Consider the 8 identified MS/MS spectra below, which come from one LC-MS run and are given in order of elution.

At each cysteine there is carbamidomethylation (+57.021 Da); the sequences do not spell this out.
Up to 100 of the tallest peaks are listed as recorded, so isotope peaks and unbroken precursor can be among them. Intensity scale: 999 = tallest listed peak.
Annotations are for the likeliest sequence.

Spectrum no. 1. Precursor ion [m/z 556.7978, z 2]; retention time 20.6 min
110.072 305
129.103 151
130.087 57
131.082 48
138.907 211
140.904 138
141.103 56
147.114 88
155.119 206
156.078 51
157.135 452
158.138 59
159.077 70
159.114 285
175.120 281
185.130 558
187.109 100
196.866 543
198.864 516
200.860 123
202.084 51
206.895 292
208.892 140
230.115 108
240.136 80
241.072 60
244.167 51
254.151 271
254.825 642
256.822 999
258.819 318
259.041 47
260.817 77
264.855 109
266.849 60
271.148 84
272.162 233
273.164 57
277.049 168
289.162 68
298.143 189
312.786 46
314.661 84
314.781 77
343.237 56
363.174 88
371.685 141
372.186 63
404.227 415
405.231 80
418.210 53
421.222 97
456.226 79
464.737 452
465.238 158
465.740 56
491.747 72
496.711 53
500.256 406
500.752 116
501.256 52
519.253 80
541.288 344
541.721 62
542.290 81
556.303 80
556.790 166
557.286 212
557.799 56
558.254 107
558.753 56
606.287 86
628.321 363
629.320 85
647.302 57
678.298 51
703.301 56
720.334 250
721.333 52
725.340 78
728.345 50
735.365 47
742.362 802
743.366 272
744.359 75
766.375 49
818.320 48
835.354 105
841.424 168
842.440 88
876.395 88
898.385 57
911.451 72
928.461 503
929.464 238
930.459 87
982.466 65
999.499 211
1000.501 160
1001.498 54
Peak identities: 110.07 Imm-H | 131.08 int. AS-CO | 157.14 a2 | 158.14 a2 isotope | 159.08 int. AS | 159.11 int. SV-CO | 175.12 y1 | 185.13 b2 | 187.11 int. SV | 202.08 int. NS | 230.12 int. GAT | 244.17 a3 | 254.15 b3-H2O | 271.15 y5++ | 272.16 b3 | 273.16 b3 isotope | 314.66 y6++ | 363.17 y7-NH3++ | 371.69 y7++ | 372.19 y7++ isotope | 404.23 y4 | 405.23 y4 isotope | 421.22 y8++ | 456.23 y9-NH3++ | 464.74 y9++ | 465.24 y9++ isotope | 465.74 y9++ 2nd isotope | 491.75 y10-NH3++ | 500.26 y10++ | 541.29 y5 | 542.29 y5 isotope | 628.32 y6 | 629.32 y6 isotope | 725.34 y7-NH3 | 742.36 y7 | 743.37 y7 isotope | 841.42 y8 | 928.46 y9 | 929.46 y9 isotope | 930.46 y9 2nd isotope | 982.47 y10-NH3 | 999.50 y10 | 1000.50 y10 isotope | 1001.50 y10 2nd isotope
Rank 1: IASVNSHGATR (0.99)
Error: +6.8 ppm

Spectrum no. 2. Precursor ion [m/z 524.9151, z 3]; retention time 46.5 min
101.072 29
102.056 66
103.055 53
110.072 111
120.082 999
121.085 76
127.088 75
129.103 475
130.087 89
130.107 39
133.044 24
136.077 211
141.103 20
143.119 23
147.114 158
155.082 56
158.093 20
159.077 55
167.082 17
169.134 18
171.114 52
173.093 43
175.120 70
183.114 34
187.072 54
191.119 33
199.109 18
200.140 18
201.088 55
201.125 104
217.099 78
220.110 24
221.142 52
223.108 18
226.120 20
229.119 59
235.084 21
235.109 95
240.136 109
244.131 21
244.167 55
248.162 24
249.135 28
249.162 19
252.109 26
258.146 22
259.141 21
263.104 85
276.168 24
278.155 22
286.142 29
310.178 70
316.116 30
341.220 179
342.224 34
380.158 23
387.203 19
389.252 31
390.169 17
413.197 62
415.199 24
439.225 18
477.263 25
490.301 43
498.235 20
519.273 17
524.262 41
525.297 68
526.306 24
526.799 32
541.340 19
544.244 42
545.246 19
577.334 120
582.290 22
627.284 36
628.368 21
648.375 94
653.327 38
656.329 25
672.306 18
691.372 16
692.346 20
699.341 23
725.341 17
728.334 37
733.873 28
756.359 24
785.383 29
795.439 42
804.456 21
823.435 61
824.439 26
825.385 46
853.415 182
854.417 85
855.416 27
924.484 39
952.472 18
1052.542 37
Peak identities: 102.06 Imm-E | 120.08 Imm-F | 121.09 Imm-F isotope | 129.10 y1-H2O | 130.09 y1-NH3 | 130.11 y1-H2O isotope | 136.08 Imm-Y | 147.11 y1 | 235.11 a2 | 263.10 b2 | 310.18 y2 | 316.12 int. DAE | 390.17 int. PYE | 415.20 int. PGPY | 439.23 y3 | 544.24 int. PGPYE | 545.25 int. PGPYE isotope | 699.34 y5 | 756.36 y6 | 853.42 y7 | 854.42 y7 isotope | 855.42 y7 2nd isotope
Rank 1: FDAEEKPGPYEYK (0.99)
Error: +5.8 ppm

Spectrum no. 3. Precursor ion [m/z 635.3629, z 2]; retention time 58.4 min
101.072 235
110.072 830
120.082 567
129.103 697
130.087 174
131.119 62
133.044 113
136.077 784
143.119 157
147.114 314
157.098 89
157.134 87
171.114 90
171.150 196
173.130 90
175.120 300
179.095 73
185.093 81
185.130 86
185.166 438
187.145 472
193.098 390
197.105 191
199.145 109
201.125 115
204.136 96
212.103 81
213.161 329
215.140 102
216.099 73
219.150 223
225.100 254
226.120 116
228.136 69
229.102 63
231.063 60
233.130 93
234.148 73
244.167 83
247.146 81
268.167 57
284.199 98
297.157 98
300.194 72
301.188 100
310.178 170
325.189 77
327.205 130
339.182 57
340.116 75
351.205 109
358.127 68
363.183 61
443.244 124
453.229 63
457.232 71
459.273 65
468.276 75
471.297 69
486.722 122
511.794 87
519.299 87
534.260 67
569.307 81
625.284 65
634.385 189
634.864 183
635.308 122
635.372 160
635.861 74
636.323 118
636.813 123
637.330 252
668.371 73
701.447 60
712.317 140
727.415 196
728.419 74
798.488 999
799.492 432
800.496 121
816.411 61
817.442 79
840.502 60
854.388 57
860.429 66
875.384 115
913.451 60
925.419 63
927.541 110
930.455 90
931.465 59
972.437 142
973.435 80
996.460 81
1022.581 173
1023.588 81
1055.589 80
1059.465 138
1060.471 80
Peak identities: 101.07 Imm-Q | 129.10 y1-H2O | 130.09 y1-NH3 | 147.11 y1 | 187.15 a2 | 215.14 b2 | 244.17 y2 | 301.19 y3 | 325.19 b3-H2O | 471.30 y5 | 519.30 y11-H2O++ | 727.42 y8 | 728.42 y8 isotope | 840.50 y9 | 927.54 y10 | 1055.59 y11
Rank 1: TIQSLGAQGLGPK (0.90)
Error: +1.9 ppm
Further peaks fit a co-eluting peptide: VLSPYSAEDYK, 2+, precursor 636.31. Ions: 213.16 b2 | 300.19 b3 | 310.18 y2 | 625.28 y5 | 712.32 y6 | 875.38 y7 | 972.44 y8 | 1059.47 y9

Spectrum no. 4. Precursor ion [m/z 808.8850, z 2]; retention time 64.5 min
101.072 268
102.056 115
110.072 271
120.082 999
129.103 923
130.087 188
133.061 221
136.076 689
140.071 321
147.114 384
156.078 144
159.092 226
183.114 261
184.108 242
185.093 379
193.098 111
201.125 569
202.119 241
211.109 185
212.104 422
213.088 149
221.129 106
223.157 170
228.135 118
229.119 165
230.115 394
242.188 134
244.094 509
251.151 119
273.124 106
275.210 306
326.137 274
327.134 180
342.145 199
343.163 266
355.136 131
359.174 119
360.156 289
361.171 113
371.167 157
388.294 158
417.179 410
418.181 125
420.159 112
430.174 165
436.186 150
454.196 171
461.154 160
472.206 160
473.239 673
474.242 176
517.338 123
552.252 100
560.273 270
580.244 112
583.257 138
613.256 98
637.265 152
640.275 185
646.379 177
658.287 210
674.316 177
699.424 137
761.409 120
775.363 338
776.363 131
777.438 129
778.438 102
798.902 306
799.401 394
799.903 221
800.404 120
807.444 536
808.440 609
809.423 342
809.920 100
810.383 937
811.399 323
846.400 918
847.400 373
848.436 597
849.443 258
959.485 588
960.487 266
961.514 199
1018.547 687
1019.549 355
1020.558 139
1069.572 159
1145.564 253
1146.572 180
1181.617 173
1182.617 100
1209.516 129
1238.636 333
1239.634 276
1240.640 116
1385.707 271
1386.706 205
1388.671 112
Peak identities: 101.07 Imm-Q | 102.06 a1 | 129.10 y1-H2O | 130.09 y1-NH3 | 147.11 y1 | 159.09 Imm-W | 201.13 a2 | 211.11 b2-H2O | 229.12 b2 | 326.14 b3-H2O | 327.13 int. PND | 343.16 int. VDQ | 430.17 int. DQW | 454.20 b4-H2O | 472.21 b4 | 473.24 y4 | 474.24 y4 isotope | 560.27 y5 | 640.28 b5-H2O | 658.29 b5 | 674.32 y6 | 775.36 y7 | 776.36 y7 isotope | 846.40 y8 | 847.40 y8 isotope | 959.49 y9 | 960.49 y9 isotope | 1145.56 y10 | 1146.57 y10 isotope
Rank 1: EVDQWIATNSPNDK (0.99)
Error: +4.7 ppm
Further peaks fit a co-eluting peptide: QTFGYGISDEELKK, 2+, precursor 807.91. Ions: 230.12 b2 | 275.21 y2 | 388.29 y3 | 517.34 y4 | 646.38 y5 | 761.41 y6 | 848.44 y7 | 1018.55 y9 | 1181.62 y10 | 1238.64 y11 | 1385.71 y12

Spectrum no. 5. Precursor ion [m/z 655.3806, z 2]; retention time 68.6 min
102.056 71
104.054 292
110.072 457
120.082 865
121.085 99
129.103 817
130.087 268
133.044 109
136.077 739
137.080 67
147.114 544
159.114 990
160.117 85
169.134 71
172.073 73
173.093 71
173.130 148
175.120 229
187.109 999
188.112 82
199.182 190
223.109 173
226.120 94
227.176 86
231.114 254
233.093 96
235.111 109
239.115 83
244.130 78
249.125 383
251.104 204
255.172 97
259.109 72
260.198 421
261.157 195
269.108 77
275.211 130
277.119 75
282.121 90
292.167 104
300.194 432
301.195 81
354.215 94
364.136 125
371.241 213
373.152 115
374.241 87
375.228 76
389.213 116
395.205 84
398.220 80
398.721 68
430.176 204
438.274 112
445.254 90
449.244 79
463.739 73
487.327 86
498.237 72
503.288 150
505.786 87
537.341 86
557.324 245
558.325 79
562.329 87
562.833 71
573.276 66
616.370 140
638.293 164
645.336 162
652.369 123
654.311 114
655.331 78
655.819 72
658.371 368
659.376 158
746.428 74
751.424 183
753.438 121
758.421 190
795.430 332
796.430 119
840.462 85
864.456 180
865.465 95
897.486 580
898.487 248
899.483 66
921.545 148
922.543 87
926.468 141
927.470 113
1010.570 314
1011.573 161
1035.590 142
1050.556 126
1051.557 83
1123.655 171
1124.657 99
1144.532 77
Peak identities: 110.07 Imm-H | 129.10 y1-H2O | 130.09 y1-NH3 | 147.11 y1 | 159.11 a2 | 160.12 a2 isotope | 187.11 b2 | 188.11 b2 isotope | 260.20 y2 | 282.12 int. GSH | 300.19 b3 | 301.20 b3 isotope | 375.23 y3 | 395.21 int. LGSH | 449.24 y8++ | 503.29 y4 | 505.79 y9++ | 562.33 y10++ | 562.83 y10++ isotope | 616.37 y5 | 840.46 y7 | 897.49 y8 | 898.49 y8 isotope | 899.48 y8 2nd isotope | 1010.57 y9 | 1011.57 y9 isotope | 1050.56 b10 | 1051.56 b10 isotope | 1123.66 y10 | 1124.66 y10 isotope
Rank 1: SVLLGSHLQDLK (0.99)
Error: +5.0 ppm
Further peaks fit a co-eluting peptide: EFNGLVDVYKK, 2+, precursor 656.35. Ions: 275.21 y2 | 277.12 b2 | 438.27 y3 | 537.34 y4 | 652.37 y5 | 921.55 y8 | 1035.59 y9

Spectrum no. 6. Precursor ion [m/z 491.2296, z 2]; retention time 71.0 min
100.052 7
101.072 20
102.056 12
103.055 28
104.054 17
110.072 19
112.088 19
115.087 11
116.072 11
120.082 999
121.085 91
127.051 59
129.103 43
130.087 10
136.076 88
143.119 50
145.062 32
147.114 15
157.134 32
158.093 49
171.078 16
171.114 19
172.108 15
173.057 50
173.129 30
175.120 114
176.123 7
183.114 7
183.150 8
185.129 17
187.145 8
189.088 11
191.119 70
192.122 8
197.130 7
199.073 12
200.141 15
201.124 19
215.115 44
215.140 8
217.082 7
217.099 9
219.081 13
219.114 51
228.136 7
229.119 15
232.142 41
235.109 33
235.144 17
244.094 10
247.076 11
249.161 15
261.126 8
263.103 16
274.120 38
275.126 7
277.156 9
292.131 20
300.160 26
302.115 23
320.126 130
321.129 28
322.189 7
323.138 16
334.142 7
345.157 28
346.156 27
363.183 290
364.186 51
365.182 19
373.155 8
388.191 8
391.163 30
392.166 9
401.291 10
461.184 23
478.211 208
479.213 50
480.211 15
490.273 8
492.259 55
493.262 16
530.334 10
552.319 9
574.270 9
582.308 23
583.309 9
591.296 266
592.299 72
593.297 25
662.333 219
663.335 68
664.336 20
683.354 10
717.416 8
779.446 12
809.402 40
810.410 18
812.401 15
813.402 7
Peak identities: 104.05 Imm-M | 112.09 Imm-R-NH3 | 120.08 Imm-F | 121.09 Imm-F isotope | 145.06 a2 | 157.13 int. AI-CO | 158.09 y1-NH3 | 173.06 b2 | 175.12 y1 | 176.12 y1 isotope | 185.13 int. AI | 191.12 int. FA-CO | 192.12 int. FA-CO isotope | 201.12 int. ID-CO | 215.12 y2-NH3 | 219.08 int. DM-CO | 219.11 int. FA | 229.12 int. ID | 232.14 y2 | 235.11 int. DF-CO | 247.08 int. DM | 263.10 int. DF | 292.13 a3 | 302.12 b3-H2O | 320.13 b3 | 321.13 b3 isotope | 334.14 int. DFA | 346.16 y3-NH3 | 363.18 y3 | 364.19 y3 isotope | 373.16 b4-H2O | 391.16 b4 | 392.17 b4 isotope | 461.18 y4-NH3 | 478.21 y4 | 479.21 y4 isotope | 574.27 y5-NH3 | 591.30 y5 | 592.30 y5 isotope | 593.30 y5 2nd isotope | 662.33 y6 | 663.34 y6 isotope | 664.34 y6 2nd isotope | 809.40 y7 | 810.41 y7 isotope
Rank 1: GDFAIDMGR (0.99)
Error: +6.2 ppm

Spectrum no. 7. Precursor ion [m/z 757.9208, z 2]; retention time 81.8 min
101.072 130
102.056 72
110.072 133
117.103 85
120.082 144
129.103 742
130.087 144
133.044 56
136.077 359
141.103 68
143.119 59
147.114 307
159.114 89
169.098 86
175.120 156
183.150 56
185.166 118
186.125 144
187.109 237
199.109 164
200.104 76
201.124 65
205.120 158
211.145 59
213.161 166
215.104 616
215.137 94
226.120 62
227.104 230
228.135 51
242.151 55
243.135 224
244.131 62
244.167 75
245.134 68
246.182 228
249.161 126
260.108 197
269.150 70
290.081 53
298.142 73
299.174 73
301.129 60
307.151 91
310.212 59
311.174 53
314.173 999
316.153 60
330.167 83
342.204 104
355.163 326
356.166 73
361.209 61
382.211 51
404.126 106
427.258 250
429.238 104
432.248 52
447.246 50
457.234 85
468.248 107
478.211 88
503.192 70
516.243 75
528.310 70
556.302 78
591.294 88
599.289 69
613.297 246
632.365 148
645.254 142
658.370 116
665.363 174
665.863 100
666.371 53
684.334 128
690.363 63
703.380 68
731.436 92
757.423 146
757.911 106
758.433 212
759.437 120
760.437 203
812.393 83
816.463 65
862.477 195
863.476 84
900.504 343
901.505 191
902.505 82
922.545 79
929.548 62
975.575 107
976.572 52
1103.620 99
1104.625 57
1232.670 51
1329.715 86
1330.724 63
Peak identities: 101.07 Imm-Q | 102.06 Imm-E | 129.10 y1-H2O | 130.09 y1-NH3 | 147.11 y1 | 169.10 b2-NH3 | 186.13 b2 | 246.18 y2 | 361.21 y3 | 432.25 y4 | 528.31 y5-NH3 | 632.37 y6 | 665.36 y12++ | 665.86 y12++ isotope | 666.37 y12++ 2nd isotope | 731.44 y7 | 862.48 y8 | 863.48 y8 isotope | 1103.62 y10 | 1104.63 y10 isotope | 1232.67 y11 | 1329.72 y12 | 1330.72 y12 isotope
Rank 1: GKPEQIMVSLADVK (0.99)
Error: +6.4 ppm

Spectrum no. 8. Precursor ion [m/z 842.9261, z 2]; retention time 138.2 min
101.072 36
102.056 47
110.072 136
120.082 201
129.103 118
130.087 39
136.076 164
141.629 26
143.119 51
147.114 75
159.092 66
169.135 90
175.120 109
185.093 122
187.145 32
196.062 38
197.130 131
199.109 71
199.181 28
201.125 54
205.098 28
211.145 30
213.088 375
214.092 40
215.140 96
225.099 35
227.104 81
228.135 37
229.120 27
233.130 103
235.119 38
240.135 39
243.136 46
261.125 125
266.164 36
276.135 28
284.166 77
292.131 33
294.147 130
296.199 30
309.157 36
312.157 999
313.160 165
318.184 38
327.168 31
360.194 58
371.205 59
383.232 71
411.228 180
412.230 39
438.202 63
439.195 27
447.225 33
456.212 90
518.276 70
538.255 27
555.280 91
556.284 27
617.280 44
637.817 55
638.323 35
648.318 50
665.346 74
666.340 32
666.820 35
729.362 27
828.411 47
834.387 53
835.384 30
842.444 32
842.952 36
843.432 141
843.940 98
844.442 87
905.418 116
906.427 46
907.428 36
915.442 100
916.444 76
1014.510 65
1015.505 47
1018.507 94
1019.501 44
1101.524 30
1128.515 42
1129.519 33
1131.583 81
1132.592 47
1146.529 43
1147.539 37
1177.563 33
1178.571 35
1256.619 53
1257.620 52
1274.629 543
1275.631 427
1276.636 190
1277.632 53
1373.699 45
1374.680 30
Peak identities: 110.07 Imm-H | 120.08 Imm-F | 129.10 y1-H2O | 130.09 y1-NH3 | 136.08 Imm-Y | 147.11 y1 | 169.14 int. PV-CO | 185.09 a2 | 197.13 int. PV | 213.09 b2 | 214.09 b2 isotope | 225.10 int. SH | 233.13 int. PY-CO | 261.13 int. PY | 266.16 y2-H2O | 284.17 a3 | 294.15 b3-H2O | 296.20 int. PVV | 312.16 b3 | 313.16 b3 isotope | 360.19 int. VPY | 371.21 y3 | 383.23 a4 | 411.23 b4 | 412.23 b4 isotope | 447.23 int. PYVS | 518.28 y4 | 637.82 y10++ | 638.32 y10++ isotope | 648.32 y5-NH3 | 665.35 y5 | 828.41 y6 | 915.44 y7 | 916.44 y7 isotope | 1014.51 y8 | 1015.51 y8 isotope | 1256.62 y10-H2O | 1257.62 y10-H2O isotope | 1274.63 y10 | 1275.63 y10 isotope | 1276.64 y10 2nd isotope | 1277.63 y10 3rd isotope | 1373.70 y11
Rank 1: DPVVPYVSYFFSHK (0.99)
Error: +4.7 ppm

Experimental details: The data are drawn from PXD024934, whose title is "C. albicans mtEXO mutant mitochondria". Taxon: Candida albicans. Sample details: material: isolated mitochondria; extract: FASP trypsin digest. Digested with trypsin. Spectra from LTQ Orbitrap Elite, fragmentation method HCD.